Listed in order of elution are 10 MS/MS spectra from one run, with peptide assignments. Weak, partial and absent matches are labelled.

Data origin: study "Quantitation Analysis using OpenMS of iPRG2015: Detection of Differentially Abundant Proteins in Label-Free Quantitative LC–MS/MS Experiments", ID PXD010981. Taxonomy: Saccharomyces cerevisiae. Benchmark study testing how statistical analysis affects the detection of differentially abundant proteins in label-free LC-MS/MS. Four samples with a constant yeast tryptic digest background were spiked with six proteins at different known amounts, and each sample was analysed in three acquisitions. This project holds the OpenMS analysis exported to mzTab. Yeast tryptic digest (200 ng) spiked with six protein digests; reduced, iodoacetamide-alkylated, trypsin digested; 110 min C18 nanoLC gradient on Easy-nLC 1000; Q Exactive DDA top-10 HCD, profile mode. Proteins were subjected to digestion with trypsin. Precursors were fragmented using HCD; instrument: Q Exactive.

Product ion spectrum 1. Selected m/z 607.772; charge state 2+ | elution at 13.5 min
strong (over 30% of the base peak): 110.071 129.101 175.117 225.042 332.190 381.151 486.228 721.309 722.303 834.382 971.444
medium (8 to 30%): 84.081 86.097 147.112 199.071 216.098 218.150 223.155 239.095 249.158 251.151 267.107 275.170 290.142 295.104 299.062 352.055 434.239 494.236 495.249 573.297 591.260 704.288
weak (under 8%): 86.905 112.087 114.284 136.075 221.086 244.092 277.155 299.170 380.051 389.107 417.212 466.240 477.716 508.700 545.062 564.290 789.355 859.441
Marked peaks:
m/z 86.097: immonium L/I
m/z 110.071: immonium H
m/z 112.087: immonium R-17
m/z 175.117: y(1)
m/z 216.098: a(2)
m/z 223.155: internal-HI-28
m/z 244.092: b(2)
m/z 251.151: internal-HI
m/z 267.107: internal-EH
m/z 290.142: y(2)
m/z 381.151: b(3)
m/z 466.240: a(4)
m/z 477.716: y(8)-17(2+)
m/z 486.228: y(8)(2+)
m/z 494.236: b(4)
m/z 591.260: b(5)-17
m/z 704.288: y(6)-17
m/z 721.309: y(6)
m/z 834.382: y(7)
m/z 971.444: y(8)
Top candidate: [+57.0215]-GEHINSTEDR, medium, 70%

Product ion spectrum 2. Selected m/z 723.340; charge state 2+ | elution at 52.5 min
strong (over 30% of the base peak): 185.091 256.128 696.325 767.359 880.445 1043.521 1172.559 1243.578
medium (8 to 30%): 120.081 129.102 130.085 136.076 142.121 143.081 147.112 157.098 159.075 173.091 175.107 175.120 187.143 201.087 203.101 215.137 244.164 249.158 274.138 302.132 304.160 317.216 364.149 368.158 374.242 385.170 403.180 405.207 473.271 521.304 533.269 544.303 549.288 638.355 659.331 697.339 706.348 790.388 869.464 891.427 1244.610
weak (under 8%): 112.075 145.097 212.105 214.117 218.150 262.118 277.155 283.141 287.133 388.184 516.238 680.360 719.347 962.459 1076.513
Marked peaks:
m/z 136.076: immonium Y
m/z 145.097: internal-TA-28
m/z 173.091: internal-TA
m/z 175.107: a(2)
m/z 175.120: y(1)
m/z 185.091: b(2)-18
m/z 201.087: internal-AE
m/z 203.101: b(2)
m/z 249.158: internal-YL-28
m/z 256.128: b(3)-18
m/z 274.138: b(3)
m/z 277.155: internal-YL
m/z 287.133: y(2)-17
m/z 302.132: internal-TAE
m/z 304.160: y(2)
m/z 364.149: internal-AEY
m/z 385.170: b(4)-18
m/z 388.184: y(3)-17
m/z 403.180: b(4)
m/z 405.207: y(3)
m/z 516.238: y(4)-17
m/z 533.269: y(4)
m/z 696.325: y(5)
m/z 767.359: y(6)
m/z 880.445: y(7)
m/z 1043.521: y(8)
m/z 1172.559: y(9)
m/z 1243.578: y(10)
Top candidate: TTAEYLAYQTER, high, 99%
Matched intensity: 64%
Termini: one end was not made by the enzyme

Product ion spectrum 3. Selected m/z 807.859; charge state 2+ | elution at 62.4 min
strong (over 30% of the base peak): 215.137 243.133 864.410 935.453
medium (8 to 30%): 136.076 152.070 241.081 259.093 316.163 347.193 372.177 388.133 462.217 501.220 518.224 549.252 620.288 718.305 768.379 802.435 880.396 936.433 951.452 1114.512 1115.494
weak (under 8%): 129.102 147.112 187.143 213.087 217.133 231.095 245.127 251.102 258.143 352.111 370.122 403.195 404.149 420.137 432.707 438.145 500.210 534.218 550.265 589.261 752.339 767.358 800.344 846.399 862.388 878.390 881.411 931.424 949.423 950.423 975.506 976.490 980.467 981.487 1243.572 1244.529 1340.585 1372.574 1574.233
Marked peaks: -
Top candidate: unidentified

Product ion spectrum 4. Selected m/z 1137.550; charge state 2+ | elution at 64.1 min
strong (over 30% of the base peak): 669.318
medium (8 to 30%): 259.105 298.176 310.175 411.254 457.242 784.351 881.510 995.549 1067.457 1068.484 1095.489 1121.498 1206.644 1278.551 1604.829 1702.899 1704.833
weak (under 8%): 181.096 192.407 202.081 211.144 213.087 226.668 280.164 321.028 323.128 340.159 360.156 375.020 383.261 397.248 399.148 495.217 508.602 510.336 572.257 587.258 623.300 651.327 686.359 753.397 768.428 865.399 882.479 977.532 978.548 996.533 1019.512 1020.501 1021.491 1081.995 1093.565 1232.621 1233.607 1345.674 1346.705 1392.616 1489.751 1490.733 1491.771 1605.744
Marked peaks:
m/z 211.144: b(2)
m/z 213.087: internal-DP
m/z 280.164: internal-PTV-18
m/z 298.176: internal-PTV
m/z 310.175: y(2)
m/z 360.156: internal-PDF
m/z 383.261: a(4)
m/z 399.148: internal-PADD
m/z 411.254: b(4)
m/z 457.242: y(3)
m/z 495.217: internal-PNPAD
m/z 510.336: b(5)
m/z 651.327: y(5)-18
m/z 669.318: y(5)
m/z 784.351: y(6)
m/z 881.510: b(8)
m/z 977.532: b(9)-18
m/z 995.549: b(9)
m/z 1067.457: y(9)
m/z 1206.644: b(11)
m/z 1278.551: y(11)
m/z 1392.616: y(12)
m/z 1489.751: b(14)
Top candidate: IPTVVQDKNPNPADDPDFYK picked at isotope +1, fairly high, 90%
Matched intensity: 53%

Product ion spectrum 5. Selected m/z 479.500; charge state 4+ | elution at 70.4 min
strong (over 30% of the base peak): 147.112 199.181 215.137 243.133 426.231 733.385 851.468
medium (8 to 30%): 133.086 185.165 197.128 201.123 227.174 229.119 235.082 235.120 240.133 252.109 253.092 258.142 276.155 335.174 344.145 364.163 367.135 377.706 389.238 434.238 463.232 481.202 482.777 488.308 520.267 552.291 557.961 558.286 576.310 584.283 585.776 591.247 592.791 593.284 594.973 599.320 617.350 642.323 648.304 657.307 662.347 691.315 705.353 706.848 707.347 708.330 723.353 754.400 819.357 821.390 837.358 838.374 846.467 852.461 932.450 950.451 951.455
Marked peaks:
m/z 147.112: y(1)
m/z 215.137: a(2)
m/z 243.133: b(2)
m/z 258.142: y(2)-18
m/z 276.155: y(2)
m/z 344.145: internal-DLD
m/z 364.163: internal-PHE
m/z 377.706: y(6)(2+)
m/z 389.238: y(3)
m/z 426.231: y(7)(2+)
m/z 463.232: internal-DLPH
m/z 481.202: internal-IN[+0.9840]HD
m/z 482.777: y(8)(2+)
m/z 488.308: y(4)
m/z 558.286: y(14)(3+)
m/z 576.310: internal-PHEVI
m/z 617.350: y(5)
m/z 705.353: internal-PHEVIE
m/z 754.400: y(6)
m/z 851.468: y(7)
m/z 951.455: b(8)
Top candidate: LEIN[+0.9840]HDLDLPHEVIEK, low, 50%; else LEINHDLDLPHEVIEK picked at isotope +1, low, 40%

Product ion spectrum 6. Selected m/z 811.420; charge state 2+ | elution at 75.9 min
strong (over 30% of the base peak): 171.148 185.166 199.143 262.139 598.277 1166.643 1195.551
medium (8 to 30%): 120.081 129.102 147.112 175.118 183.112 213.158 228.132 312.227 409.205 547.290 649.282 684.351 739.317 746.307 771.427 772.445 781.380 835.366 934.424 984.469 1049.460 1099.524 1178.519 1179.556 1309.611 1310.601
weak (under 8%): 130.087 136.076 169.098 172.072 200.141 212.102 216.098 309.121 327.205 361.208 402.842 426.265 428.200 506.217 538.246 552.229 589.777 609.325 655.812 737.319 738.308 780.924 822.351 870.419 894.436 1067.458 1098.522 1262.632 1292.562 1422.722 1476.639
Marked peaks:
m/z 129.102: y(1)-18
m/z 130.087: y(1)-17
m/z 147.112: y(1)
m/z 171.148: a(2)
m/z 185.166: internal-VL-28
m/z 199.143: b(2)
m/z 212.102: internal-NP
m/z 213.158: internal-VL
m/z 228.132: internal-LN
m/z 262.139: y(2)
m/z 312.227: b(3)
m/z 361.208: y(3)
m/z 426.265: b(4)
m/z 547.290: y(4)
m/z 552.229: internal-NNWH
m/z 589.777: y(9)-17(2+)
m/z 598.277: y(9)(2+)
m/z 649.282: internal-PNNWH
m/z 684.351: y(5)
m/z 835.366: internal-PNNWHW
m/z 870.419: y(6)
m/z 984.469: y(7)
m/z 1098.522: y(8)
m/z 1099.524: y(8) iso1
m/z 1178.519: y(9)-17
m/z 1195.551: y(9)
m/z 1292.562: y(10)-17
m/z 1309.611: y(10)
Top candidate: VVLNPNNWHWVDK picked at isotope +1, high, 99%
Matched intensity: 62%

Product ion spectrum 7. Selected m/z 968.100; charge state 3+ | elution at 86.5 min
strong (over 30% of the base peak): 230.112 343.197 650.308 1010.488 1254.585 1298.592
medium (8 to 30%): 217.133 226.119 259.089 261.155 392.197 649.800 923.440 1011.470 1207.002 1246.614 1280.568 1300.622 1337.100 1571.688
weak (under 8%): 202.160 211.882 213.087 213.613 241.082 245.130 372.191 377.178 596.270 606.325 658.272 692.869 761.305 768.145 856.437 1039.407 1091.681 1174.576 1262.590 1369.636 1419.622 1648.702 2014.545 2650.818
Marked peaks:
m/z 213.087: b(2)-17
m/z 217.133: internal-PF-28
m/z 230.112: b(2)
m/z 245.130: internal-PF
m/z 261.155: y(2)
m/z 343.197: b(3)
m/z 392.197: y(3)
m/z 606.325: y(5)
m/z 923.440: y(8)
m/z 1010.488: y(9)
m/z 1207.002: y(23)(2+)
m/z 1254.585: y(11)
m/z 1280.568: y(24)(2+)
m/z 1337.100: y(25)(2+)
m/z 1369.636: y(12)
m/z 1571.688: y(14)
m/z 1648.702: b(16)
Top candidate: TQLFGSGASHVMDSDN[+0.9840]PFSTSETIMNK, fairly high, 85%
Matched intensity: 56%

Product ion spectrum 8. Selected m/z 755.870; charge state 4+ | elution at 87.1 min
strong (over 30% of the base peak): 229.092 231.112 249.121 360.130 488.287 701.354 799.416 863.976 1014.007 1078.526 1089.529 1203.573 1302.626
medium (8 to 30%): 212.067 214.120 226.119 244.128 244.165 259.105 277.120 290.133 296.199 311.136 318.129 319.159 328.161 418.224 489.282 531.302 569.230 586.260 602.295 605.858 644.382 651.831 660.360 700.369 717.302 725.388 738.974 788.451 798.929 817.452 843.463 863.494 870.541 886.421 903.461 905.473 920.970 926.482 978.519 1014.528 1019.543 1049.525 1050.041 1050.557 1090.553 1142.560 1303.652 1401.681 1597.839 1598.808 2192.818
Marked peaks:
m/z 229.092: internal-NN
m/z 244.128: internal-DK
m/z 249.121: a(2)
m/z 259.105: b(2)-18
m/z 277.120: b(2)
m/z 319.159: y(3)
m/z 360.130: internal-NNM
m/z 418.224: y(4)
m/z 531.302: y(5)
m/z 586.260: b(5)-18
m/z 602.295: y(11)(2+)
m/z 651.831: y(12)(2+)
m/z 660.360: y(6)
m/z 701.354: y(13)(2+)
m/z 717.302: b(6)-18
m/z 788.451: y(7)
m/z 799.416: y(15)(2+)
m/z 903.461: y(8)
m/z 920.970: y(17)(2+)
m/z 1014.007: y(18)(2+)
m/z 1014.528: y(9)-18
m/z 1049.525: y(19)(2+)
m/z 1089.529: y(10)
m/z 1142.560: y(20)(2+)
m/z 1203.573: y(11)
m/z 1302.626: y(12)
m/z 1401.681: y(13)
m/z 1597.839: y(15)
Top candidate: EFVNNMWAWDKPVVVNGEDKEIVDGK picked at isotope +2, high, 98%
Matched intensity: 54%

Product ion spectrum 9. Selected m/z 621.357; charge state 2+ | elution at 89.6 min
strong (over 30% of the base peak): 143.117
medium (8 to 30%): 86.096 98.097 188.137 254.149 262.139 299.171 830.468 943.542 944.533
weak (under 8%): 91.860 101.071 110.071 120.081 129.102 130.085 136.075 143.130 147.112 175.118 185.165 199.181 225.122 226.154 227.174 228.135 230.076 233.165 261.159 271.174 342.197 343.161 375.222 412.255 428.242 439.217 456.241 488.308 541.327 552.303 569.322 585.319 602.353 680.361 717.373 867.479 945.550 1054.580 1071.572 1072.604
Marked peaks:
m/z 86.096: immonium L/I
m/z 101.071: immonium Q
m/z 129.102: y(1)-18
m/z 130.085: y(1)-17
m/z 143.117: a(1)
m/z 147.112: y(1)
m/z 199.181: internal-LI-28
m/z 227.174: internal-LI
m/z 228.135: internal-NL
m/z 230.076: internal-DN
m/z 262.139: y(2)
m/z 271.174: a(2)
m/z 299.171: b(2)
m/z 343.161: internal-IDN
m/z 375.222: y(3)
m/z 412.255: b(3)
m/z 456.241: internal-LIDN
m/z 488.308: y(4)
m/z 585.319: y(5)-17
m/z 602.353: y(5)
m/z 717.373: y(6)
m/z 830.468: y(7)
m/z 867.479: b(7)
m/z 943.542: y(8)
m/z 1054.580: y(9)-17
Top candidate: [+57.0215]-IQLIDNLLDK, medium, 75%

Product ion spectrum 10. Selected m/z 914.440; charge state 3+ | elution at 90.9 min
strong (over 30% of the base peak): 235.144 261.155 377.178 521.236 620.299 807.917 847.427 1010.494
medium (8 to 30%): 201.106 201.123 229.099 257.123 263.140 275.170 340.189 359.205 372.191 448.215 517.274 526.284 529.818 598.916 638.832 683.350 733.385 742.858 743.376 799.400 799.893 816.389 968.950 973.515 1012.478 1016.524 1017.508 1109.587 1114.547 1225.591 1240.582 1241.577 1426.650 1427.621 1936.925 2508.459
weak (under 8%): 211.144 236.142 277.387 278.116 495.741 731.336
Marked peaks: -
Top candidate: not identified